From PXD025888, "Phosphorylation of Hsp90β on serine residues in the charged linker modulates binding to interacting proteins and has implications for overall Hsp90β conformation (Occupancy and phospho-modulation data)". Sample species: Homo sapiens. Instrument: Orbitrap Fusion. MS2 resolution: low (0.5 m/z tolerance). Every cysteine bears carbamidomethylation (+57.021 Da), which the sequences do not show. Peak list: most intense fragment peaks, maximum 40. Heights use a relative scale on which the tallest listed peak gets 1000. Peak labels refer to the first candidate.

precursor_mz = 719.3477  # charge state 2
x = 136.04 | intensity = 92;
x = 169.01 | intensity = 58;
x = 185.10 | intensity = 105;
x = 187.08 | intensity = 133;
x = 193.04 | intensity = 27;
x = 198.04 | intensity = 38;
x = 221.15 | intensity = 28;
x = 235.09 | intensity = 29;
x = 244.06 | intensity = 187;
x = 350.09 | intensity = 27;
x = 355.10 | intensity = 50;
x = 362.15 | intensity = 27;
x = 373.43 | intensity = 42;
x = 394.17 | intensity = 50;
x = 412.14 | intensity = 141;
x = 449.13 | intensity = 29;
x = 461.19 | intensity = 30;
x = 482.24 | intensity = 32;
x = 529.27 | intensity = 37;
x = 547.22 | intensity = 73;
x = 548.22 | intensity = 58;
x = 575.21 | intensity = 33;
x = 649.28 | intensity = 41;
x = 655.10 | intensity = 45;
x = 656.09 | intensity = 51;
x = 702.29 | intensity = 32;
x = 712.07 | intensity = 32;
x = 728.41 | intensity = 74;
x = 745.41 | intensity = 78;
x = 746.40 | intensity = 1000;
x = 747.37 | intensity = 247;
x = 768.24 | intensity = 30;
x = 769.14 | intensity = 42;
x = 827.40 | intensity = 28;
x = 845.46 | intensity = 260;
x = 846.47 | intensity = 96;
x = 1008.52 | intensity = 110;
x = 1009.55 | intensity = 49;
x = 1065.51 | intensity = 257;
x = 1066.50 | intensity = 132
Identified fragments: y1 +R[Label:13C(6)15N(4)] 185.10; y3 +YL 461.19; y5 +TS 649.28; y6 +P 746.40; y7 +V 845.46; y8 +Y 1008.52; y9 +G 1065.51; b2 +EG 187.08; b3 +G 244.06; y6-18 728.41; y7-18 827.40; b2-18 169.01; b4-18 355.10; b5-18 412.14; b6-18 575.21; Y immonium 136.04; y6 M+1 747.37; y7 M+1 846.47; y8 M+1 1009.55; y9 M+1 1066.50
Possible identities:
* EGGEGYVPTSYLR[Label:13C(6)15N(4)], 99%
Molecular formula: C57[13C]6H94N12[15N]4O22; Calculated monoisotopic mass: 1436.6811 Da; Mass error: -0.2 ppm; Protein: Cdc42-interacting protein 4 (TRIP10, Q15642); Location: 585-597